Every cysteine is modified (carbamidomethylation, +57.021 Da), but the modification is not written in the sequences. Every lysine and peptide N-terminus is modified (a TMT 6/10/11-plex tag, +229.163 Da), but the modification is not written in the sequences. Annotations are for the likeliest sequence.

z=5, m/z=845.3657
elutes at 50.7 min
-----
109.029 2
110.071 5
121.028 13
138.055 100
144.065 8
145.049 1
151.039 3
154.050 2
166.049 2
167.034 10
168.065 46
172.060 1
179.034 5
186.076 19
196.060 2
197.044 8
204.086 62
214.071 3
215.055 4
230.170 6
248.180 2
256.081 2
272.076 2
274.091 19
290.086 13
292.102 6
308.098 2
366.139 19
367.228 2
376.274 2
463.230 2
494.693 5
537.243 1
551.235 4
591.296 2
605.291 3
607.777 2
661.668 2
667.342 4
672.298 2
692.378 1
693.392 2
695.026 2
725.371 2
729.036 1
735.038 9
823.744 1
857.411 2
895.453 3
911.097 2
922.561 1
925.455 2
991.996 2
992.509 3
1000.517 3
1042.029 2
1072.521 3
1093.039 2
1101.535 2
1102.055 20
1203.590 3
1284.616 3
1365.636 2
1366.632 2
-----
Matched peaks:
376.274,y1 +K
692.378,y4 +SDN
367.228,b1 +H
725.371,b4 +TEQ
925.455,b6 +AE
463.230,b6^2
1072.521,b7 +F
605.291,b8^2 +H
138.055,HexNAc fragment oxonium
144.065,HexNAc fragment oxonium
168.065,HexNAc-2H2O oxonium
186.076,HexNAc-H2O oxonium
204.086,HexNAc oxonium
274.091,NeuAc-H2O oxonium
290.086,NeuGc-H2O oxonium
292.102,NeuAc oxonium
308.098,NeuGc oxonium
366.139,HexHexNAc oxonium
667.342,Y0^3
735.038,Y1^3
1000.517,Y0^2
1102.055,Y1^2
1203.590,Y2^2
1284.616,Y3^2
1365.636,Y4^2
110.071,H immonium
230.170,intact tag
Proposed peptide: HTEQAEFHVSDN[Glycan:HexNAc4Hex5NeuAc1NeuGc1]K via the M+2 peak (high)
Matched intensity: 77%

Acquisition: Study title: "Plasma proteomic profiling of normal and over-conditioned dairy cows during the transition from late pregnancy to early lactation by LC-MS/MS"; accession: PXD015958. The specimen is from Bos taurus. Conditions of this sample: strain: Holstein; material: blood plasma. Peptides were generated by digestion with trypsin. The data come from Q Exactive Plus.